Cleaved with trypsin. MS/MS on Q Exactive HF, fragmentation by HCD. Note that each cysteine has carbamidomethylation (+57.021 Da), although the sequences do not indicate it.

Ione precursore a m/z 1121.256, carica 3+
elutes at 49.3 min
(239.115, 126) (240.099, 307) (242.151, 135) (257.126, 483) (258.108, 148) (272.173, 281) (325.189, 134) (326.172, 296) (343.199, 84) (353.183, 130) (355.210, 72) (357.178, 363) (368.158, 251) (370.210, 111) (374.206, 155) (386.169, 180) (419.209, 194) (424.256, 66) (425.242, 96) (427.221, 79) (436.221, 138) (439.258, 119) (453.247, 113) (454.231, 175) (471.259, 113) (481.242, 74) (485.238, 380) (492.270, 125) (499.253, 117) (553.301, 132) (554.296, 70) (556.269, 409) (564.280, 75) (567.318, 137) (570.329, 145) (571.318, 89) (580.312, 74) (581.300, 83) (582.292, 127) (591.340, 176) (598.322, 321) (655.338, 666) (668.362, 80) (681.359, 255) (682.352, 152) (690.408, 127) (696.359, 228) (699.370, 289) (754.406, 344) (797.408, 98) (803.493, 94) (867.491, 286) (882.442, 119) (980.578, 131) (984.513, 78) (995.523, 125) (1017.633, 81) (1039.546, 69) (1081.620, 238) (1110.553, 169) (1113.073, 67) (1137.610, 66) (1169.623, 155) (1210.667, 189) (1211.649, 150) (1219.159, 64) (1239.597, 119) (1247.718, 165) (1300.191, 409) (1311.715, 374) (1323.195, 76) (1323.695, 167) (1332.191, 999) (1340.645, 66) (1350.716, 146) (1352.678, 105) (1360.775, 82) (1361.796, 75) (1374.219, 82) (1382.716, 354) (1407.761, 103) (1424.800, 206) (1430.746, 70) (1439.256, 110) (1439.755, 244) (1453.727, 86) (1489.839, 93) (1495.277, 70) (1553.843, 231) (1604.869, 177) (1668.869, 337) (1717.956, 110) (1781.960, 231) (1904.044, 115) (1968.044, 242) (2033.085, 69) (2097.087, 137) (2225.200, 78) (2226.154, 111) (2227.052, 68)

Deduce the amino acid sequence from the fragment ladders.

The neutral mass of the precursor (m/z 1121.256, 3+) is 3360.746 Da.

y series (read from the C-terminus; start 19.018, water plus a proton):
y2 272.173: +253.155 = a mass that would fit P + R
y3 419.209: +147.036 = M(+15.99)
y4 556.269: +137.060 = H
y5 655.338: +99.069 = V
y6 754.406: +99.068 = V
y7 867.491: +113.085 = L/I
y8 980.578: +113.087 = L/I
y9 1081.620: +101.042 = T
y10 1210.667: +129.047 = E
y11 1311.715: +101.048 = T
y12 1424.800: +113.085 = L/I
y13 1553.843: +129.043 = E
y14 1668.869: +115.026 = D
y15 1781.960: +113.091 = L/I
y16 1968.044: +186.084 = W
y17 2097.087: +129.043 = E
Last y ion to MH+: 1264.67 = a gap, left open

Start at 1.007 (a proton) and follow the b series from the N-terminus:
b 357.178: +356.171 = a gap, left open
b 485.238: +128.060 = Q
b 598.322: +113.084 = L/I
b 699.370: +101.048 = T
b 1137.610: +438.240 = a gap, left open

Joining the ladders at b 1137.610 and y 2097.087: 128.06 = Q

Partial sequence: <gap 356.171>QLT<gap 438.240>QEWLDELTETLLVVHM[Oxidation]<gap 253.155>. Any L could be I.

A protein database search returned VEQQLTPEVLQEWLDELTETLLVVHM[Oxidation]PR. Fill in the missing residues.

VEQ accounts for the 356.171 gap (calc. 356.170).
PEVL accounts for the 438.240 gap (calc. 438.248).
PR accounts for the 253.155 gap (calc. 253.154).
Calculated mass 3360.728 Da; observed 3360.746 Da.

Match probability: 0.99
Peak assignments: 272.173 is y2, 419.209 is y3, 556.269 is y4, 655.338 is y5, 754.406 is y6, 867.491 is y7, 980.578 is y8, 1081.620 is y9, 1210.667 is y10, 1311.715 is y11, 1424.800 is y12, 1553.843 is y13, 1668.869 is y14, 1781.960 is y15, 1968.044 is y16, 984.513 is y16++, 2097.087 is y17, 1113.073 is y18++, 1169.623 is y19++, 1219.159 is y20++, 1332.191 is y22++, 1382.716 is y23++, 1439.256 is y24++, 357.178 is b3, 485.238 is b4, 598.322 is b5, 699.370 is b6, 1137.610 is b10, 355.210 is y3-CH4SO, 492.270 is y4-CH4SO, 591.340 is y5-CH4SO, 690.408 is y6-CH4SO, 803.493 is y7-CH4SO, 1247.718 is y11-CH4SO, 1407.761 is y12-NH3, 1489.839 is y13-CH4SO, 1604.869 is y14-CH4SO, 1717.956 is y15-CH4SO, 1904.044 is y16-CH4SO, 2033.085 is y17-CH4SO, 1300.191 is y22-CH4SO++, 1323.195 is y22-H2O++, 1323.695 is y22-NH3++, 1350.716 is y23-CH4SO++, 1374.219 is y23-NH3++, 1430.746 is y24-NH3++, 580.312 is b5-H2O, 581.300 is b5-NH3, 681.359 is b6-H2O, 570.329 is a5, 240.099 is EQ-H2O internal, 242.151 is QL internal, 257.126 is QQ internal, 258.108 is EQ internal, 325.189 is QLT-H2O internal, 326.172 is PEV internal, 343.199 is QLT internal, 368.158 is EQQ-H2O internal, 370.210 is QQL internal, 386.169 is EQQ internal, 427.221 is TPEV internal, 439.258 is PEVL internal, 471.259 is QQLT internal, 499.253 is EQQL internal, 567.318 is PEVLQ internal, 696.359 is PEVLQE internal, 1439.755 is y24++ iso1